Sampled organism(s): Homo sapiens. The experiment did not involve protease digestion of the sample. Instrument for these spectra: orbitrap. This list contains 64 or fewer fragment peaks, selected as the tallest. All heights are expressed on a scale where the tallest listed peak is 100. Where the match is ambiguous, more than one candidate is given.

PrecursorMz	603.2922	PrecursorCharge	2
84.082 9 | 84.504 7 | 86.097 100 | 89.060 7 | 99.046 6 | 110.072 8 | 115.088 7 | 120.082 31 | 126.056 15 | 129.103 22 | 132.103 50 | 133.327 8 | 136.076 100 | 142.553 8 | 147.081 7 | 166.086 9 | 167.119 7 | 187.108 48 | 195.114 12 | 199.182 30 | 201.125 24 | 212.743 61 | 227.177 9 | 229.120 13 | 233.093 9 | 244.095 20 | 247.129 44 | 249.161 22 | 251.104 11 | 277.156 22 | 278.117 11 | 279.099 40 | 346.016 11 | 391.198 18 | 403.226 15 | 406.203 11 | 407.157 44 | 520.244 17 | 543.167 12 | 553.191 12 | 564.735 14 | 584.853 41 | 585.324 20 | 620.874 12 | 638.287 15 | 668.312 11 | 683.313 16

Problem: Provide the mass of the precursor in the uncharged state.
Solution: Computed: 1204.570 Da. Method: (m/z − 1.00728) × 2.

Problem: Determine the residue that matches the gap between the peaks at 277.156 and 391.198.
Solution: The difference is 114.042, which corresponds to asparagine (N), residue mass 114.043.

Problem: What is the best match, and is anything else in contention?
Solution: {"IYNEYIYDL": "99%"}

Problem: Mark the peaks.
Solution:
y1 +L	132.103
y2 +D	247.129
b2 +IY	277.156
b3 +N	391.198
b4 +E	520.244
b5 +Y	683.313
y2-H2O	229.120
a2	249.161
int. YNE	407.157
immonium L/I	86.097
immonium Y	136.076

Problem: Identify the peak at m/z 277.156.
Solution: The ion b2 gives the peak at m/z 277.156; it corresponds to the first 2 residues (IY), charge 1+.

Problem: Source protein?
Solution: Kinesin-like protein KIF20B (KIF20B, Q96Q89), residues 278 to 286.